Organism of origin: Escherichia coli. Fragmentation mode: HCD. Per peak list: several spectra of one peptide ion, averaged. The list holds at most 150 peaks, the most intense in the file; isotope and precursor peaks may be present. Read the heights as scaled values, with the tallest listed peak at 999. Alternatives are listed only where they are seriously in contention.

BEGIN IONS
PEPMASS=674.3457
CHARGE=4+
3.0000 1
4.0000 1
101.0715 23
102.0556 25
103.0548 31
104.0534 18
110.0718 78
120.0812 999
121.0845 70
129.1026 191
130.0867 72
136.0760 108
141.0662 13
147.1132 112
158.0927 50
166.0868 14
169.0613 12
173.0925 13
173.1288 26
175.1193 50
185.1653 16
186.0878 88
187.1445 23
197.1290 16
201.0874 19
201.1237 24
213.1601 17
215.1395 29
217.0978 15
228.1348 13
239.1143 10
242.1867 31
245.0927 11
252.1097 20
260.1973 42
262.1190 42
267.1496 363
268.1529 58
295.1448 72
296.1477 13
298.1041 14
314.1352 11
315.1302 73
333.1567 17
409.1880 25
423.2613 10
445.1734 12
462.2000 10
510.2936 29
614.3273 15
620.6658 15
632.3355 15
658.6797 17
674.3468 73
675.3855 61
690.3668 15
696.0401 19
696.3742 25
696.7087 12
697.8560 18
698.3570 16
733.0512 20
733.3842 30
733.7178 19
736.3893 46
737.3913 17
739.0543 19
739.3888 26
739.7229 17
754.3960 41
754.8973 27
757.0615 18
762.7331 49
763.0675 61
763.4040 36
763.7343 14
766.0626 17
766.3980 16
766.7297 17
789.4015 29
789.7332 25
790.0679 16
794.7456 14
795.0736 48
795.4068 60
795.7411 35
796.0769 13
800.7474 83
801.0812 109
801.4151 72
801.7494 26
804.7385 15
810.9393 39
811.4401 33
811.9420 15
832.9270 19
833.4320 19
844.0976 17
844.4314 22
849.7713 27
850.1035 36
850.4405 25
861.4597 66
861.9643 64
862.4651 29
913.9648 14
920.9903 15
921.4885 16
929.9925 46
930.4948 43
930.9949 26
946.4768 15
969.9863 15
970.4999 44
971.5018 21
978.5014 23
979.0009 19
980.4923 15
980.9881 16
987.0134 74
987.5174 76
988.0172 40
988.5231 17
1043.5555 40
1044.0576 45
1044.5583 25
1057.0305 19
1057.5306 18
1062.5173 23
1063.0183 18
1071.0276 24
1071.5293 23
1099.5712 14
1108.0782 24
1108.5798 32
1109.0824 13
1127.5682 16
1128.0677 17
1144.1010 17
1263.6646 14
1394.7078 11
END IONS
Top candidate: FFNAEINHTILMHRPHPESYIK
Confidence: 99%
Modified residues: none; Formula: C124H184N34O32S; Calculated mass: 2693.3537 Da; Explained intensity: 80%; Order not shown by the fragments: H13-R14, P15-H16, P17-E18
Labelled peaks:
147.11 → y1
260.20 → y2
423.26 → y3
510.29 → y4
736.39 → y6
970.50 → y8
1263.66 → y10
632.34 → y10++
1394.71 → y11
697.86 → y11++
754.40 → y12++
810.94 → y13++
861.46 → y14++
929.99 → y15++
987.01 → y16++
1043.56 → y17++
696.04 → y17+++
1108.08 → y18++
739.05 → y18+++
762.73 → y19+++
800.75 → y20+++
849.77 → y21+++
295.14 → b2
409.19 → b3
129.10 → y1-H2O
130.09 → y1-NH3
242.19 → y2-H2O
920.99 → y15-H2O++
978.50 → y16-NH3++
1099.57 → y18-NH3++
267.15 → a2
674.35 → precursor++++
158.09 → NA-CO internal
173.09 → AE-CO internal
186.09 → NA internal
187.14 → TI-CO internal
197.13 → TI-H2O internal
201.09 → AE internal
215.14 → TI internal
228.13 → IN internal
239.11 → HT internal
252.11 → NH internal
262.12 → FN internal
314.14 → PES internal
315.13 → NAE internal
333.16 → FNA internal
462.20 → FNAE internal
102.06 → imm(E)
104.05 → imm(M)
110.07 → imm(H)
120.08 → imm(F)
136.08 → imm(Y)
121.08 → imm(F) iso1
268.15 → a2 iso1
296.15 → b2 iso1
696.37 → y17+++ iso1
696.71 → y17+++ iso2
698.36 → y11++ iso1
737.39 → y6 iso1
739.39 → y18+++ iso1
739.72 → y18+++ iso2
754.90 → y12++ iso1
763.07 → y19+++ iso1
763.40 → y19+++ iso2
763.73 → y19+++ iso3
801.08 → y20+++ iso1
801.42 → y20+++ iso2
801.75 → y20+++ iso3
811.44 → y13++ iso1
811.94 → y13++ iso2
850.10 → y21+++ iso1
850.44 → y21+++ iso2
861.96 → y14++ iso1
862.47 → y14++ iso2
921.49 → y15-H2O++ iso1
930.49 → y15++ iso1
930.99 → y15++ iso2
971.50 → y8 iso1
979.00 → y16-NH3++ iso1
987.52 → y16++ iso1
988.02 → y16++ iso2
988.52 → y16++ iso3
1044.06 → y17++ iso1
1044.56 → y17++ iso2
1108.58 → y18++ iso1
1109.08 → y18++ iso2